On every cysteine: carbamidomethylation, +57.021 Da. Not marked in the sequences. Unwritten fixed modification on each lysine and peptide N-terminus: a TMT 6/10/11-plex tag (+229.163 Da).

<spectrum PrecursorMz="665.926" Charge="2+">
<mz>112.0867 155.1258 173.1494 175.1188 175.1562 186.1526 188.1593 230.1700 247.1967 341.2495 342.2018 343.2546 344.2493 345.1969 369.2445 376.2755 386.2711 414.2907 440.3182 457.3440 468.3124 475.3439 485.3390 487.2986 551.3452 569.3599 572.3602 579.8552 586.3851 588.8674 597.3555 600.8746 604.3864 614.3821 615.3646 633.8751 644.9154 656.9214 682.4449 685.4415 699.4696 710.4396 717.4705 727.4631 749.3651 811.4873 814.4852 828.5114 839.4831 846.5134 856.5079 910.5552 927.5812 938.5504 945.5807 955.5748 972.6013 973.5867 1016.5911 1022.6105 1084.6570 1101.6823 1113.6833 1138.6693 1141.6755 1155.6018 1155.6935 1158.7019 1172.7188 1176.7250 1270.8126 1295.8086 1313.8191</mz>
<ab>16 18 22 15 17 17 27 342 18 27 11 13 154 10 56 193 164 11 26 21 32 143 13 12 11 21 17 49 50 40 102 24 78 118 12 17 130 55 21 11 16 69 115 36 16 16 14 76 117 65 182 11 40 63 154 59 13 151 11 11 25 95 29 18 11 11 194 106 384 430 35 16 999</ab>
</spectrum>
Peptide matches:
* RVEIEVK [near certain]
Modified residues: only the fixed ones
Formula: C54[13C]8H109N13[15N]2O16
Backbone bonds with an ion: 6 of 6
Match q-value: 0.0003
Neutral mass: 1329.837 Da
Order not fixed by the main ion series: none
Annotated peaks:
- 112.0867: imm. R-NH3
- 230.1700: whole tag
- 342.2018: int(VEI)
- 376.2755: y1
- 386.2711: b1
- 457.3440: a2
- 468.3124: b2-NH3
- 475.3439: y2
- 485.3390: b2
- 586.3851: a3
- 597.3555: b3-NH3
- 604.3864: y3
- 614.3821: b3
- 656.9214: parent-H2O^2+
- 699.4696: a4
- 710.4396: b4-NH3
- 717.4705: y4
- 727.4631: b4
- 828.5114: a5
- 839.4831: b5-NH3
- 846.5134: y5
- 856.5079: b5
- 927.5812: a6
- 938.5504: b6-NH3
- 945.5807: y6
- 955.5748: b6

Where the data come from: Proteolysis: trypsin. Run on Orbitrap Fusion Lumos.